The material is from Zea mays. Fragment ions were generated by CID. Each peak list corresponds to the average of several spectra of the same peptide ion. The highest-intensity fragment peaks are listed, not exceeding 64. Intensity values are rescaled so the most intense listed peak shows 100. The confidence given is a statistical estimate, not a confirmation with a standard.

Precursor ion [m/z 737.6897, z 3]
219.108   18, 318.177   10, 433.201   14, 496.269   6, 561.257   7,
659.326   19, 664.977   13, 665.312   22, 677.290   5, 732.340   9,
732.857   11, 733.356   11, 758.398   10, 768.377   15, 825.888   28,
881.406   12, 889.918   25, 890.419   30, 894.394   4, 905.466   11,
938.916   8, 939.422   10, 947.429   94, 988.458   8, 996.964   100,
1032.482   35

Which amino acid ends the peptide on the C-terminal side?
The residue is lysine (K).

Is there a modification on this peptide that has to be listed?
The answer is no.

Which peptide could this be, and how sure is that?
FAVDQDAFFHQFVYSYVK (high, 99%)

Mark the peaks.
219.108 b2, 318.177 b3, 433.201 b4, 496.269 y4, 561.257 b5, 659.326 y5, 664.977 y16^3, 665.312 y16^3+i, 732.857 y11^2, 733.356 y11^2+i, 758.398 y6, 768.377 y12^2, 825.888 y13^2, 881.406 y14-17^2, 889.918 y14^2, 890.419 y14^2+i, 894.394 b8, 905.466 y7, 938.916 y15-17^2, 939.422 y15-17^2+i, 947.429 y15^2, 988.458 y16-17^2, 996.964 y16^2, 1032.482 y17^2